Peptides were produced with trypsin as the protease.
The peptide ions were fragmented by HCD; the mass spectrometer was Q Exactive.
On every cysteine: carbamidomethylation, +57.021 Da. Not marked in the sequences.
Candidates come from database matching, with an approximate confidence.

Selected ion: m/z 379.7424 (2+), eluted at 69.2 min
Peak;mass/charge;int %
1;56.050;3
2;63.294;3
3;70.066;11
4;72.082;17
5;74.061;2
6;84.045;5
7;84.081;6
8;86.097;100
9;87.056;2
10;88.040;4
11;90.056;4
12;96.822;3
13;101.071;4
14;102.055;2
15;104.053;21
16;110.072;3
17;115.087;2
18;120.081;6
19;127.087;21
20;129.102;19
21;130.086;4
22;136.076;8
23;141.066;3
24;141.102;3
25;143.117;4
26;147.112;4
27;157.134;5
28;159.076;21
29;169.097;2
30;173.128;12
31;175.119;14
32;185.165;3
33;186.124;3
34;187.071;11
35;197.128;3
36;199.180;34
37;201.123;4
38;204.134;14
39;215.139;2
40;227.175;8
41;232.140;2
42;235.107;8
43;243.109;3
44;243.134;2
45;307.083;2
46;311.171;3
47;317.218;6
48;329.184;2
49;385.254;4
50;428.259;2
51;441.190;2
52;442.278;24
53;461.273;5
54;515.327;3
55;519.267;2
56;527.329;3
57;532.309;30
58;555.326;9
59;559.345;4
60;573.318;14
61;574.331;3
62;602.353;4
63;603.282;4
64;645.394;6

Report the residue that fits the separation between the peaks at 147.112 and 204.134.
The peaks are 57.022 apart, matching glycine (G) with residue mass 57.021.

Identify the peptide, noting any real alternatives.
LLAGSIGK
Confidence: high

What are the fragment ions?
y1+ 147.112; y2+ 204.134; y3+ 317.218; y5+ 461.273; y6+ 532.309; y7+ 645.394; b2+ 227.175; y1-H2O+ 129.102; y1-NH3+ 130.086; y2-H2O+ 186.124; a2+ 199.180; internal LAGS 329.184; immonium K-NH3 84.081; immonium L/I 86.097

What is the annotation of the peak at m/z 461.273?
m/z 461.273 is assigned as y5+, that is, the last 5 residues (GSIGK), charge 1+.

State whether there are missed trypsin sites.
Missed sites: 0.

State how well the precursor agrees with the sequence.
The m/z calculates to 379.7422, so the error is +0.6 ppm.

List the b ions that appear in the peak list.
b2.